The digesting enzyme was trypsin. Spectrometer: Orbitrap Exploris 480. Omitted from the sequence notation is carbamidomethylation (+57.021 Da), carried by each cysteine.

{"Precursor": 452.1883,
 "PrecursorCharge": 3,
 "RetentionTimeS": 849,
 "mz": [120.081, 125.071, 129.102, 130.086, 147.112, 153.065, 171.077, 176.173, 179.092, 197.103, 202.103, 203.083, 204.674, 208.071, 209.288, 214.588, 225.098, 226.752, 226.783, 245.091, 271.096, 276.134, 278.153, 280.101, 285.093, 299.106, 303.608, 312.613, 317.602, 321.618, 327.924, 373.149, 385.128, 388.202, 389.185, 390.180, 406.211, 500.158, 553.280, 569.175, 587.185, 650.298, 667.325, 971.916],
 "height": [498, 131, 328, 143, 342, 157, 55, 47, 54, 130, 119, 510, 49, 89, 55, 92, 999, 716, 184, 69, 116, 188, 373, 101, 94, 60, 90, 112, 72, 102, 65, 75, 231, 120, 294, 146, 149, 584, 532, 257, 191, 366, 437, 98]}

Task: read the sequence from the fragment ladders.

The precursor ion at m/z 452.1883 carries charge 3+, so its neutral mass is 1353.543 Da.

y ions, from the C-terminus, starting at water plus a proton (19.018):
y1 147.112: +128.094 = K
y2 278.153: +131.041 = M
y3 406.211: +128.058 = Q
y4 553.280: +147.069 = F
y5 667.325: +114.045 = N
How far from the last y ion to MH+? 687.23 = an unassigned stretch

Start at 1.007 (a proton) and follow the b series from the N-terminus:
b2 225.098: +224.091 = perhaps H + S (order unknown)
b3 385.128: +160.030 = C(+57.02)
b4 500.158: +115.030 = D
b5 587.185: +87.027 = S

Joining the ladders at b 587.185 and y 667.325: 101.05 = T

These steps get as far as [gap 224.091]CDSTNFQMK, leaving the gaps open.

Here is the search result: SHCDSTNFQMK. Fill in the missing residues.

SH accounts for the 224.091 gap (calc. 224.091).
Calculated mass 1353.544 Da; observed 1353.543 Da.

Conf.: 0.99
Ions assigned: 120.081 [Imm-F] | 129.102 [y1-H2O] | 130.086 [y1-NH3] | 147.112 [y1] | 197.103 [a2] | 225.098 [b2] | 276.134 [int FQ] | 278.153 [y2] | 285.093 [b5-H2O(2+)] | 385.128 [b3] | 388.202 [y3-H2O] | 389.185 [y3-NH3] | 406.211 [y3] | 500.158 [b4] | 553.280 [y4] | 569.175 [b5-H2O] | 587.185 [b5] | 650.298 [y5-NH3] | 667.325 [y5]